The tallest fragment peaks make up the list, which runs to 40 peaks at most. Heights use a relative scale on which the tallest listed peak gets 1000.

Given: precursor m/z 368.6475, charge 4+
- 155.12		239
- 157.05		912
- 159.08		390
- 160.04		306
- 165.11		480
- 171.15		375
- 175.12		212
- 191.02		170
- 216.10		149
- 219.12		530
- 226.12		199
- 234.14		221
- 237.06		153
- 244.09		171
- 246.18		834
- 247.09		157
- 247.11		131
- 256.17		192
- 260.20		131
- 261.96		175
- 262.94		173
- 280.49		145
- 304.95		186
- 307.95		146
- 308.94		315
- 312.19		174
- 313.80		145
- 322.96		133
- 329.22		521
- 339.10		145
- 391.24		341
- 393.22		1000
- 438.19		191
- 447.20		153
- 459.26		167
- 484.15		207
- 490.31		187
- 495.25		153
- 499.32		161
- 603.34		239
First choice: no reliable match
Precursor neutral mass: 1470.561 Da

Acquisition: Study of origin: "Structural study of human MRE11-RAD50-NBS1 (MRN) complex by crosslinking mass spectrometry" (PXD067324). The sample is from Homo sapiens. Digest: trypsin. Instrument | Orbitrap Exploris 480. Peaks come from MaxQuant's processed lists, in which most multiply charged fragments are given as 1+.